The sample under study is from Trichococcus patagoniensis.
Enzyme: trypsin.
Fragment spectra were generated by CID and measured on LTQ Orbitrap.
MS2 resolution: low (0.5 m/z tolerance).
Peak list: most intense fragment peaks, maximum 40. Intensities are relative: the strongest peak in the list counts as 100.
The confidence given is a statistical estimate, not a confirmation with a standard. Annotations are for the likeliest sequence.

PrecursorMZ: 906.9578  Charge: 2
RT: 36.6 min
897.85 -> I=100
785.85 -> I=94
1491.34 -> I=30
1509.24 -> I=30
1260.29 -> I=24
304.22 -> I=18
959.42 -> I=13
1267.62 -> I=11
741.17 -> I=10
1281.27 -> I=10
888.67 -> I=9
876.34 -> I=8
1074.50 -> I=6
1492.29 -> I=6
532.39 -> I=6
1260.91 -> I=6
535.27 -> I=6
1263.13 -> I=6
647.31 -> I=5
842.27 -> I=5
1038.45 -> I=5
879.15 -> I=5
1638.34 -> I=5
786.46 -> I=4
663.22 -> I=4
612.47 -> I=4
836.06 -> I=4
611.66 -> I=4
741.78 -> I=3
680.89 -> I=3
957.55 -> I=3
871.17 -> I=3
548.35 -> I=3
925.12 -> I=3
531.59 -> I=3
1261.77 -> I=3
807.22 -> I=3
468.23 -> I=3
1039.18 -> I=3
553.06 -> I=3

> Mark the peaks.
304.22 y2 | 532.39 y4 | 647.31 y5 | 888.67 y7 | 959.42 y8 | 1074.50 y9 | 1260.29 y11 | 785.85 y14²⁺ | 842.27 y15²⁺ | 553.06 b5 | 1038.45 b10 | 1281.27 b12 | 535.27 b5-H2O | 897.85 p-H2O²⁺

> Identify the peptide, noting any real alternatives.
ELPNVGEDALKDLDER
Conf.: 0.99

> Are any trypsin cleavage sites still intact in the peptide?
The count is 1, after K11.